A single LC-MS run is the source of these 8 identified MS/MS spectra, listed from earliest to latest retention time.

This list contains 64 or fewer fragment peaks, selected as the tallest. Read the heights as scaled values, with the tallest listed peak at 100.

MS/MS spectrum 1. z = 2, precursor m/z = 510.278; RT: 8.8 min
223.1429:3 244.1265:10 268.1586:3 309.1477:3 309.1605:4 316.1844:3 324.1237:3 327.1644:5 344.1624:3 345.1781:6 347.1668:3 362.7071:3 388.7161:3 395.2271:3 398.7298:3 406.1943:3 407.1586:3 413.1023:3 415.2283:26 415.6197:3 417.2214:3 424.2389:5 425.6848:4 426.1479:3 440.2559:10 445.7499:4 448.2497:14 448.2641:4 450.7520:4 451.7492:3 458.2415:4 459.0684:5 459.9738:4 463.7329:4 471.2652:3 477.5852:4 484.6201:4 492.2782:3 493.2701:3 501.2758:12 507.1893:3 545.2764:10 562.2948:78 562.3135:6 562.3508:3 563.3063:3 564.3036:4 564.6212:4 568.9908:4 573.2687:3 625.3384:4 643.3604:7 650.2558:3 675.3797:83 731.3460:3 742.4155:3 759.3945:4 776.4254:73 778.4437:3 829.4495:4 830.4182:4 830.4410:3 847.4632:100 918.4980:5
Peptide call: TAATLNSRVS, 0.99
Protein match: trypsin (Prss3b, Q9CPN9)
Location: 116-125
Protein's organism: Mus musculus
Precursor neutral mass: 1018.541 Da
Stretches of unproven order: S7-S10
Assigned peaks: {"b3": 244.13, "b4-18": 327.16, "b4": 345.18, "y7^2+": 388.72, "y8-18^2+": 415.23, "y8^2+": 424.24, "b5-18": 440.26, "y4": 448.25, "y9-18^2+": 450.75, "int LNSR": 471.27, "p-18^2+": 501.28, "y5": 562.29, "y6": 675.38, "y7-17": 759.39, "y7": 776.43, "y8-18": 829.45, "y8-17": 830.44, "y8": 847.46, "y9": 918.50}

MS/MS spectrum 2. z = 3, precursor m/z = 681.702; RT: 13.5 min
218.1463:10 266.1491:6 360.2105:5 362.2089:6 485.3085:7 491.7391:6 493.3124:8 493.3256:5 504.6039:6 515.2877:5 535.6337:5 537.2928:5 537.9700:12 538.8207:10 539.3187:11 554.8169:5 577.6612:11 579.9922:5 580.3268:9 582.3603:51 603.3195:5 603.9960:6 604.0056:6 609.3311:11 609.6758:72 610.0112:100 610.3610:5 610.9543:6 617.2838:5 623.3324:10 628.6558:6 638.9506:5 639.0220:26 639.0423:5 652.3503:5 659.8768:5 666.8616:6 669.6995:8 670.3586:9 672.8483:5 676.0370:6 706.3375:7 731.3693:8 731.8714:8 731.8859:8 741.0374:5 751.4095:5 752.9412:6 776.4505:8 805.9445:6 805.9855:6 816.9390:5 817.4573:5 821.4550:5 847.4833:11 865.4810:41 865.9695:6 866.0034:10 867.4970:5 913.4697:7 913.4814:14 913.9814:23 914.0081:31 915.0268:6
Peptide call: (ac)-SSPPEGKLETKAGHPPAVKA, 0.99
Protein match: Death-associated protein 1 (Dap, Q91XC8)
Location: 2-21
Protein's organism: Mus musculus
Precursor neutral mass: 2042.084 Da
Stretches of unproven order: S1-S2, P4-K7, L8-E9, T10-K11, P16-V18, K19-A20
Assigned peaks: {"y2": 218.15, "int PPA": 266.15, "y7^2+": 360.21, "y5": 485.31, "int PPAVK": 493.31, "y11^2+": 538.82, "y11^2+ isotope": 539.32, "y6": 582.36, "y18^3+": 609.68, "y18^3+ isotope": 610.01, "y13^2+": 659.88, "p-17^3+": 676.04, "b14^2+": 731.37, "b14^2+ isotope": 731.87, "y8": 776.45, "y9": 847.48, "y17^2+": 865.48, "b18^2+": 913.48, "b18^2+ isotope": 913.98, "y18^2+": 914.01}

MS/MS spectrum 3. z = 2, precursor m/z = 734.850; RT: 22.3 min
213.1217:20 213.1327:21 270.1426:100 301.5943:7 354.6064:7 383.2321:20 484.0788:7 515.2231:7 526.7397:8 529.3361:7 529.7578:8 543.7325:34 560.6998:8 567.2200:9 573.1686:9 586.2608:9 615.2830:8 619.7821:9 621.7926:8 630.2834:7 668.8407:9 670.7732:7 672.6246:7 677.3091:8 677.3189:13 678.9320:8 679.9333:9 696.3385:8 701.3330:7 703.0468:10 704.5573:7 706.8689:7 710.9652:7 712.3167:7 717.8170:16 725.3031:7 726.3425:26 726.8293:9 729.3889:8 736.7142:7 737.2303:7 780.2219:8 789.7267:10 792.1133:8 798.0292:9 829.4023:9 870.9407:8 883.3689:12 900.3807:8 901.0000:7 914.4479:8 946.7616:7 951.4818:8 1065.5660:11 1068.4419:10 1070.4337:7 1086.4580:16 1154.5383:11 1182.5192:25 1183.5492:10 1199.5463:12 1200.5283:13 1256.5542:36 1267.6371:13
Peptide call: QNGKDQNDWIGPP, 0.90
Precursor neutral mass: 1467.685 Da
Stretches of unproven order: Q1-D8
Assigned peaks: {"y2": 213.12, "y3": 270.14, "y4": 383.23, "b9^2+": 543.73, "b11-18^2+": 619.78, "b12^2+": 677.31, "p-17^2+": 726.34, "b8-17": 883.37, "b8": 900.38, "b9-18": 1068.44, "b9": 1086.46, "b10-17": 1182.52, "b10": 1199.55, "b11": 1256.55}

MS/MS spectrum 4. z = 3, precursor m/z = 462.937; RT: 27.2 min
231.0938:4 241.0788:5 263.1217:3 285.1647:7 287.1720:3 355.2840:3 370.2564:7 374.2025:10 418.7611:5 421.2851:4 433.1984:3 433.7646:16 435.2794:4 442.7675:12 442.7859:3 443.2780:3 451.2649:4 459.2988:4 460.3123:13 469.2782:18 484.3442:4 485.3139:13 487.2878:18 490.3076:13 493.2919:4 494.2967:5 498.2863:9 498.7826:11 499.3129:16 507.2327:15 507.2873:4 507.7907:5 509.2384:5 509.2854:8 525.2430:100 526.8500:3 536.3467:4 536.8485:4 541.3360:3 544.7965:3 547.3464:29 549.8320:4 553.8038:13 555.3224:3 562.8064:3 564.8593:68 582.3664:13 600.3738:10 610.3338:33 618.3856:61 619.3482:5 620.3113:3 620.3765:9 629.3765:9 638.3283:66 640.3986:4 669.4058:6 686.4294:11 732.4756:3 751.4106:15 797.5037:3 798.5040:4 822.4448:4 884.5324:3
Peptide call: EEGARLLASKSLL, 0.99
Protein match: Translocon-associated protein subunit beta (Ssr2, Q9CPW5)
Location: 18-30
Protein's organism: Mus musculus
Precursor neutral mass: 1385.789 Da
Stretches of unproven order: A4-L7, K10-L13
Assigned peaks: {"a2": 231.09, "b2-18": 241.08, "b5-18^2+": 263.12, "int GAR": 285.16, "int ASK": 287.17, "int ASKS": 374.20, "y4": 460.31, "b5-18": 525.24, "y10^2+": 536.35, "y10^2+ isotope": 536.85, "y5": 547.35, "b11-18^2+": 562.81, "y11^2+": 564.86, "y6-18": 600.37, "y6": 618.39, "b12-18^2+": 619.35, "y12-18^2+": 620.38, "y12^2+": 629.38, "b6-18": 638.33, "b7-18": 751.41, "b8-18": 822.44}

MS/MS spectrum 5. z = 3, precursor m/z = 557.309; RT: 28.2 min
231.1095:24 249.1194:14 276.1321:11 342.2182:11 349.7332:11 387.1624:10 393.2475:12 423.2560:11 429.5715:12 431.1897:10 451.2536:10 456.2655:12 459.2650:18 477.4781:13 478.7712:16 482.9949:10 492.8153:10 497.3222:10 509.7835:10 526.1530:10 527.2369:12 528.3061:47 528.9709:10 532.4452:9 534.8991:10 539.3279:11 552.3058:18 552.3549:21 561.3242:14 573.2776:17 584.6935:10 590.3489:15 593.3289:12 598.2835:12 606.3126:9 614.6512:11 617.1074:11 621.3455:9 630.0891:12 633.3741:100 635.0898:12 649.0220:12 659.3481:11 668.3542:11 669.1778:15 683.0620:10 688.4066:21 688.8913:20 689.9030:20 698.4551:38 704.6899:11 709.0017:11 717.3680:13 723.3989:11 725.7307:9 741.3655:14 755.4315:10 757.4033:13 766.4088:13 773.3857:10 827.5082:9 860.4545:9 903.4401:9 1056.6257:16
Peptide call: EFQPLVEEPKNLVK, 0.90
Protein match: Albumin (Alb, P07724)
Location: 400-413
Protein's organism: Mus musculus
Precursor neutral mass: 1668.905 Da
Stretches of unproven order: E1-Q3, P4-L5, P9-K14
Assigned peaks: {"a2": 249.12, "y6^2+": 349.73, "b3-18": 387.16, "y8^2+": 478.77, "y9^2+": 528.31, "b5-17": 598.28, "y11^2+": 633.37, "y12-18^2+": 688.41, "y12-17^2+": 688.89, "y6": 698.46, "y7": 827.51}

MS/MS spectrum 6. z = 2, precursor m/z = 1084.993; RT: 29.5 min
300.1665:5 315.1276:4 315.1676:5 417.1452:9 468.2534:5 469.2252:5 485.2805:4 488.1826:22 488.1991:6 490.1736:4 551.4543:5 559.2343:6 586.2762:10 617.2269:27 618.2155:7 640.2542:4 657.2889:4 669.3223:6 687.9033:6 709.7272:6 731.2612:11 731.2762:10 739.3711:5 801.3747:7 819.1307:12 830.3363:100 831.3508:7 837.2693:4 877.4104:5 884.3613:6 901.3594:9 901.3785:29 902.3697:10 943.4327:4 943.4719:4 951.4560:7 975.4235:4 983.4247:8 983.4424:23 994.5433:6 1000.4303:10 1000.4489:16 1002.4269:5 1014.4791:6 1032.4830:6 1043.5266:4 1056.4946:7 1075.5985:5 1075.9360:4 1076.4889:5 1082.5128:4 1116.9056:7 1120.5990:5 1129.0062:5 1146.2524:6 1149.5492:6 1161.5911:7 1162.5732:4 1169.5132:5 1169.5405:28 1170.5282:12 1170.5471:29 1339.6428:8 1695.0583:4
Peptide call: (ac)-MQDAENVAVPEAAEERAEPA, 0.90
Protein match: Eukaryotic translation initiation factor 3 subunit B (Eif3b, Q8JZQ9)
Location: 1-20
Protein's organism: Mus musculus
Precursor neutral mass: 2167.971 Da
Stretches of unproven order: M1-D3, P10-E11, E14-A20
Assigned peaks: {"int QDA": 315.13, "b3": 417.15, "b4": 488.18, "b5": 617.23, "b6": 731.26, "y7": 801.37, "b7": 830.34, "b8-17": 884.36, "b8": 901.38, "y9": 943.43, "b9-17": 983.42, "b9": 1000.45, "p-17^2+": 1076.49, "y11": 1169.54, "y11 isotope": 1170.55, "y13": 1339.64}

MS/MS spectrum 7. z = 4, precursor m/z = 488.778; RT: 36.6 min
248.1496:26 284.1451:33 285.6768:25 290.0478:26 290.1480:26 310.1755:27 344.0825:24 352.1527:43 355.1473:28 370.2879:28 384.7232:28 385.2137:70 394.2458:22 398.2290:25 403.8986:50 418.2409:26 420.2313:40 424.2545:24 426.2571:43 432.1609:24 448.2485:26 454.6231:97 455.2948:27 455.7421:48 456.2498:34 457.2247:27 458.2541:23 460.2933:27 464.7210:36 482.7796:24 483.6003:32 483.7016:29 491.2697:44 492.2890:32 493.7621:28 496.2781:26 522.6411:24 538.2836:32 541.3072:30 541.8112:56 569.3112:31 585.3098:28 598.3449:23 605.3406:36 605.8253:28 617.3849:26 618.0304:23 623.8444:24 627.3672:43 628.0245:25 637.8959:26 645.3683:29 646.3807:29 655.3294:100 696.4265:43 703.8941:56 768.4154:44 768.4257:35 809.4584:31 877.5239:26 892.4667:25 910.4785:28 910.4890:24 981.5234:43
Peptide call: AAFQKVVAGVAAALAHKYH, 0.99
Protein match: Beta-globin (Hbb-bs, A8DUK4)
Location: 129-147
Protein's organism: Mus musculus
Precursor neutral mass: 1951.083 Da
Stretches of unproven order: A1-F3, Q4-K5, V7-A8, G9-V10, A15-H19
Assigned peaks: {"b3": 290.15, "y7^2+": 420.23, "int QKVV": 455.29, "y8^2+": 455.74, "y9^2+": 491.27, "y11^2+": 569.31, "b6-18": 627.37, "b6": 645.37, "y5": 655.33, "y14^2+": 703.89, "y6": 768.42, "y8": 910.49, "y9": 981.52}

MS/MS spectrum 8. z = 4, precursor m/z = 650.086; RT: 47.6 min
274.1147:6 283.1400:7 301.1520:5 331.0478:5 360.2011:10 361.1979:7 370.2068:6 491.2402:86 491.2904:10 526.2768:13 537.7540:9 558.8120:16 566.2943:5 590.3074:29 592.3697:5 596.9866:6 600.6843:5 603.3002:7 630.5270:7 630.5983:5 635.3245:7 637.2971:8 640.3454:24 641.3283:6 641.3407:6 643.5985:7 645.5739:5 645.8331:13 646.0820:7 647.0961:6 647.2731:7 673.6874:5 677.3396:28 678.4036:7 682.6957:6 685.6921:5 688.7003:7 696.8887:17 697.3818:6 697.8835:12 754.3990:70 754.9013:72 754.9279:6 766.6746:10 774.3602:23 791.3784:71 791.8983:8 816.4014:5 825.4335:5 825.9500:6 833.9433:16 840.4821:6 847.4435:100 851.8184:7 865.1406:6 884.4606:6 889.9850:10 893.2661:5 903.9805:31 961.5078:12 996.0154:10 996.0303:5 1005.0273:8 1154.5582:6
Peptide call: KPSVFTRVSNYIDWINSVMARN, 0.90
Protein match: Chymotrypsin-like elastase family member 2A (Cela2a, P05208)
Location: 250-271
Protein's organism: Mus musculus
Precursor neutral mass: 2596.315 Da
Stretches of unproven order: K1-N10, A20-N22
Assigned peaks: {"int VSN-18": 283.14, "int VSN": 301.15, "y3": 360.20, "y4": 491.24, "b10^2+": 558.81, "y5": 590.31, "b11^2+": 640.35, "p-17^4+": 645.83, "p-17^4+ isotope": 646.08, "y6": 677.34, "b12^2+": 696.89, "b13^2+": 754.40, "b13^2+ isotope": 754.90, "y7-17": 774.36, "y7": 791.38, "b14^2+": 847.44, "b15^2+": 903.98, "b17-17^2+": 996.02}

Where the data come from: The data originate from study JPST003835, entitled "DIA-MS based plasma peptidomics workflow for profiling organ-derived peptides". The sample under study is from Mus musculus. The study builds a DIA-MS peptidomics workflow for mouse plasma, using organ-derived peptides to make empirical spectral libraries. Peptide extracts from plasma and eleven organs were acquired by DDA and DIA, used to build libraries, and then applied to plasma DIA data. The sample: material: pancreas; extract: endogenous peptide extract. The spectra come from peptides that were not subjected to protease digestion. MS/MS acquired on timsTOF HT.